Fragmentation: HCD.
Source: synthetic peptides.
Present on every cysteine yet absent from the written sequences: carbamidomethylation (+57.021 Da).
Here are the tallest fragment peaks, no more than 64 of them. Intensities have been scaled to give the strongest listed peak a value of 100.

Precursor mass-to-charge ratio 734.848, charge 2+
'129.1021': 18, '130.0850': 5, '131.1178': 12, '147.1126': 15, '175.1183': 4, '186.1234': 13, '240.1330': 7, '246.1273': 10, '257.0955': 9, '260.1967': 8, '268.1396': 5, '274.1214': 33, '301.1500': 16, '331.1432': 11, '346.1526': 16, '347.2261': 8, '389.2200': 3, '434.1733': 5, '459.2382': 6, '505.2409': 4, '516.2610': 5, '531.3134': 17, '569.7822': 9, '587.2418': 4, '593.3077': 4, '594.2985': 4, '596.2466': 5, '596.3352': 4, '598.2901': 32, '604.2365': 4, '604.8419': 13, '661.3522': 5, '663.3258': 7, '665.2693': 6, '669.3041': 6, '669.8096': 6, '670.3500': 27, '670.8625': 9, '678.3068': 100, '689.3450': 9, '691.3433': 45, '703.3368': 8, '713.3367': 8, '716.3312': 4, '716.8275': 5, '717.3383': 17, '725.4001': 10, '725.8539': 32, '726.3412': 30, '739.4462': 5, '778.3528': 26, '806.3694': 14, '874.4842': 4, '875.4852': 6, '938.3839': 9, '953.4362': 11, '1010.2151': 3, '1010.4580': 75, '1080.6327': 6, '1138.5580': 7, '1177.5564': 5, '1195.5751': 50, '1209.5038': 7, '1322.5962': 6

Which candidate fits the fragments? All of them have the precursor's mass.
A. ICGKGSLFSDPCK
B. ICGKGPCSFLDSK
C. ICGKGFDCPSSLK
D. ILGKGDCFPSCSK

Option: C; peptide: ICGKGFDCPSSLK. Matching the b and y ions to the spectrum gives 13 for A, 13 for B, 22 for C and 3 for D.

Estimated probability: 99%
Peak labels:
y(1)-18 129.1021
y(1)-17 130.0850
y(1) 147.1126
internal GK 186.1234
a(2) 246.1273
y(2) 260.1967
b(2) 274.1214
b(3) 331.1432
internal CGK 346.1526
y(3) 347.2261
b(4) 459.2382
b(5) 516.2610
y(5) 531.3134
y(10)^2+ 569.7822
b(11)-18^2+ 596.2466
y(11)^2+ 598.2901
b(6) 663.3258
y(12)-18^2+ 669.3041
y(12)-18^2+ isotope 669.8096
y(12)^2+ 678.3068
y(6) 691.3433
precursor-17^2+ 726.3412
b(7) 778.3528
y(7) 806.3694
b(8) 938.3839
y(8) 953.4362
y(9) 1010.4580
y(10) 1138.5580
y(11)-18 1177.5564
y(11) 1195.5751
b(11) 1209.5038
b(12) 1322.5962